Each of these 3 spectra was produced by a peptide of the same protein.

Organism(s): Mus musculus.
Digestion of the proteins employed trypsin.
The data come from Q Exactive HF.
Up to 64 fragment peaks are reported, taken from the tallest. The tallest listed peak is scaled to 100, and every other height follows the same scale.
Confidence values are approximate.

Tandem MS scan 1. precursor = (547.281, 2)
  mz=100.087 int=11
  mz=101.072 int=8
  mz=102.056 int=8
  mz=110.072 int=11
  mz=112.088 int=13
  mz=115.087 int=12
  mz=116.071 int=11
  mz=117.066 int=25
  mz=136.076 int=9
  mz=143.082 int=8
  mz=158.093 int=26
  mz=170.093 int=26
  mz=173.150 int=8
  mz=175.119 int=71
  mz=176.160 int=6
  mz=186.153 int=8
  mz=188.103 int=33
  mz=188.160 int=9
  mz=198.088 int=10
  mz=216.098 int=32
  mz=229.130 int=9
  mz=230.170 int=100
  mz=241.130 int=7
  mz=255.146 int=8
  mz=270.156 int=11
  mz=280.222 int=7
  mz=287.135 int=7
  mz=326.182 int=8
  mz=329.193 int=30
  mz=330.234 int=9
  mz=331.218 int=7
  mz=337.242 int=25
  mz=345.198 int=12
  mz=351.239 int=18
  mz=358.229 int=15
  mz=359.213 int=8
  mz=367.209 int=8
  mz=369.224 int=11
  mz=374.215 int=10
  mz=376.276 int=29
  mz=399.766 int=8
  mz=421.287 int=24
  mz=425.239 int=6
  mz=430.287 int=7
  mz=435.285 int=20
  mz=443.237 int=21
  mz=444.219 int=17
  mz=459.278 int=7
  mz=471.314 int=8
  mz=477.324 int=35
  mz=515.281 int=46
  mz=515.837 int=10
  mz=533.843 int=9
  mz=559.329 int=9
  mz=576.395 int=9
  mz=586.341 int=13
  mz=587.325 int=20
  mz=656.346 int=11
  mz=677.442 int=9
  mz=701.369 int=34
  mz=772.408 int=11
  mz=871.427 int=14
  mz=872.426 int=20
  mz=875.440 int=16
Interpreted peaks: 175.119 (y1), 358.229 (b1), 471.314 (b2), 586.341 (b3), 701.369 (b4), 772.408 (b5), 158.093 (y1-NH3), 329.193 (y3-CH4SO), 444.219 (y4-CH4SO), 330.234 (a1), 515.281 (prec-CH4SO²⁺), 101.072 (imm Q), 112.088 (imm R-NH3), 230.170 (whole tag)
Peptide call: [TMT6plex]-QIDDAM[Oxidation]R
How sure: 98%
Runners-up: none close

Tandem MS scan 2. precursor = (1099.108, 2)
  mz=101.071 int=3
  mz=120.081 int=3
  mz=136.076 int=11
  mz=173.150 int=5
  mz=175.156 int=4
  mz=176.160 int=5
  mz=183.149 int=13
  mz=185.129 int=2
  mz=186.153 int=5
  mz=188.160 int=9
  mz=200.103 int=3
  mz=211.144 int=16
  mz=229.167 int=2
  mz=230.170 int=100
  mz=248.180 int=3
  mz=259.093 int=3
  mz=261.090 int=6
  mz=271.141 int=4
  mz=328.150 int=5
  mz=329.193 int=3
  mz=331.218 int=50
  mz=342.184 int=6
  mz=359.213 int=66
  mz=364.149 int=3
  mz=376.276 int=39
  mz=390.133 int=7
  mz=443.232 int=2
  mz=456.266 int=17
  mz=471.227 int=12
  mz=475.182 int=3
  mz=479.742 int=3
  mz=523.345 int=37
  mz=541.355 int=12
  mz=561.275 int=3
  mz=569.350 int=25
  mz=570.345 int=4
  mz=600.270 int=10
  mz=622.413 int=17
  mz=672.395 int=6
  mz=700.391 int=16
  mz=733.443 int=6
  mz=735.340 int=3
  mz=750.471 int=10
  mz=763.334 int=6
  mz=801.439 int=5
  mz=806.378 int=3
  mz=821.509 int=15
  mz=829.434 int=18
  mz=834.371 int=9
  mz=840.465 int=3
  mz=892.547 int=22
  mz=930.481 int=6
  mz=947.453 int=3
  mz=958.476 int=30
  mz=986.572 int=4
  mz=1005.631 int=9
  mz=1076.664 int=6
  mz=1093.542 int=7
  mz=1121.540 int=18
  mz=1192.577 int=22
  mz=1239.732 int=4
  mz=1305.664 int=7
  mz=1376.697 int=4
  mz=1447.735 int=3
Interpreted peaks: 376.276 (y1), 523.345 (y2), 622.413 (y3), 750.471 (y4), 821.509 (y5), 892.547 (y6), 1005.631 (y7), 1076.664 (y8), 1239.732 (y9), 359.213 (b1), 456.266 (b2), 569.350 (b3), 700.391 (b4), 829.434 (b5), 958.476 (b6), 1121.540 (b7), 1192.577 (b8), 1305.664 (b9), 1376.697 (b10), 1447.735 (b11), 733.443 (y4-NH3), 331.218 (a1), 541.355 (a3), 672.395 (a4), 801.439 (a5), 930.481 (a6), 1093.542 (a7), 183.149 (internal-PL-CO), 185.129 (internal-AI), 200.103 (internal-AQ), 211.144 (internal-PL), 259.093 (internal-EE), 261.090 (internal-ME), 271.141 (internal-AAQ), 342.184 (internal-PLM), 364.149 (internal-EYA), 390.133 (internal-MEE), 471.227 (internal-PLME), 600.270 (internal-PLMEE), 763.334 (internal-PLMEEY), 101.071 (imm Q), 120.081 (imm F), 136.076 (imm Y), 230.170 (whole tag)
Peptide call: [TMT6plex]-EPLMEEYAIAAQVFK[TMT6plex]
How sure: 99%
Runners-up: none close

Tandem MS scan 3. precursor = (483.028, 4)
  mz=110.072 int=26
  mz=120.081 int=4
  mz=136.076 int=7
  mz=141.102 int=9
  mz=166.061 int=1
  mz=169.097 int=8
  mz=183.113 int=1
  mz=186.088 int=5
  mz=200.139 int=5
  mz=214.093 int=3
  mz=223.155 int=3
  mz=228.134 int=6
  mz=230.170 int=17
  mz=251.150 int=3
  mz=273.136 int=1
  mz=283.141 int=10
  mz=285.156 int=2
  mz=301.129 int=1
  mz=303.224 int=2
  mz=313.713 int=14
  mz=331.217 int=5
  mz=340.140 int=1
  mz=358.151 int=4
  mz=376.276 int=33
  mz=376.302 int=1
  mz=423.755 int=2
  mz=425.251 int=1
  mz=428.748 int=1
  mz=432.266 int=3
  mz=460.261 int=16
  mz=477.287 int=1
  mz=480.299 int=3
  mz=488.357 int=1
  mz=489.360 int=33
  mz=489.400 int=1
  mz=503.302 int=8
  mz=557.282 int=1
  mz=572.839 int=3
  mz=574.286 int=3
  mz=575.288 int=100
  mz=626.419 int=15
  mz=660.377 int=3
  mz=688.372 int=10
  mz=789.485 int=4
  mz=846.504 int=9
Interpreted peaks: 376.276 (y1), 489.360 (y2), 626.419 (y3), 313.713 (y3²⁺), 789.485 (y4), 846.504 (y5), 423.755 (y5²⁺), 480.299 (y6²⁺), 572.839 (y8²⁺), 331.217 (b1), 460.261 (b2), 575.288 (b3), 688.372 (b4), 557.282 (b3-H2O), 303.224 (a1), 432.266 (a2), 660.377 (a4), 141.102 (internal-PA-CO), 169.097 (internal-PA), 186.088 (internal-AN), 200.139 (internal-NL-CO), 223.155 (internal-HL-CO), 228.134 (internal-NL), 251.150 (internal-HL), 273.136 (internal-YH-CO), 283.141 (internal-PAN), 285.156 (internal-NLG), 301.129 (internal-YH), 358.151 (internal-GYH), 110.072 (imm H), 136.076 (imm Y), 230.170 (whole tag)
Peptide call: [TMT6plex]-TEDLPANLGYHLK[TMT6plex]
How sure: 99%
Runners-up: none close

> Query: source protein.
AMP deaminase 1 (Ampd1, Q3V1D3).

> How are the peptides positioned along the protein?
QIDDAMR (12-18), TEDLPANLGYHLK (195-207), EPLMEEYAIAAQVFK (657-671).

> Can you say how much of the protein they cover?
The protein has 745 residues and they cover 35 of them (5%).